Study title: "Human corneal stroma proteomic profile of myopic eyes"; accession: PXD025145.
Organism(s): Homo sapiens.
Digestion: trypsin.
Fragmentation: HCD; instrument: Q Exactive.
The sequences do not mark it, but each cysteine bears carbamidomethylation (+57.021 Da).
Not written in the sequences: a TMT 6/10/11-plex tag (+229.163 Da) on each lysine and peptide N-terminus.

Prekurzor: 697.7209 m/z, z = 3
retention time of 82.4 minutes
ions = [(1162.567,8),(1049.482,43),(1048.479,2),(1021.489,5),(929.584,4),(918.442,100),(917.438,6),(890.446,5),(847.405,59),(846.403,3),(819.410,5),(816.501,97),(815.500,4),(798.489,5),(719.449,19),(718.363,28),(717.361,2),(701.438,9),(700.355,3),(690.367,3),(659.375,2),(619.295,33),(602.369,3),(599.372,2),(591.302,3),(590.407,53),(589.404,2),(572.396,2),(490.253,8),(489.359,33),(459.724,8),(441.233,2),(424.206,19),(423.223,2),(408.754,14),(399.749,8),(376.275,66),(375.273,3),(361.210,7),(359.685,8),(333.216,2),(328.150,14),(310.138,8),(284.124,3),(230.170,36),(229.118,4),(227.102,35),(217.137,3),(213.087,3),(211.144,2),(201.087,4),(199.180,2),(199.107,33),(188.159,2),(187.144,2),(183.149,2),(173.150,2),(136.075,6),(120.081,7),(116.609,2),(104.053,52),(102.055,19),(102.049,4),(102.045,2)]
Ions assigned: y(1) +K 376.275, y(2) +L 489.359, y(3) +T 590.407, y(4) +E 719.449, y(5) +P 816.501, y(5)++ 408.754, y(6) +L 929.584, b(1) +M 361.210, b(2) +E 490.253, b(3) +E 619.295, b(4) +V 718.363, b(5) +E 847.405, b(6) +A 918.442, b(7) +M 1049.482, b(8) +L 1162.567, y(3)-H2O 572.396, y(4)-H2O 701.438, y(5)-H2O 798.489, y(5)-H2O++ 399.749, b(4)-H2O 700.355, a(1) 333.216, a(3) 591.302, a(4) 690.367, a(5) 819.410, a(6) 890.446, a(7) 1021.489, int LP-CO 183.149, int PE-CO 199.107, int EA 201.087, int LP 211.144, int PE 227.102, int EV 229.118, int PET-H2O 310.138, int PET 328.150, int LPET 441.233, E immonium 102.055, M immonium 104.053, cleaved tag 230.170
Best candidate: MEEVEAMLLPETLK (99%)
Modified residues: only the fixed ones
Chemical formula: C87[13C]8H161N17[15N]2O28S2
Precursor error: -0.0 ppm
Explained intensity: 89%
Bonds covered: 13 of 13
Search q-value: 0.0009
Source protein: Alpha-1-antichymotrypsin (SERPINA3, P01011)
Position in protein: 284-297
Order not fixed by the main ion series: none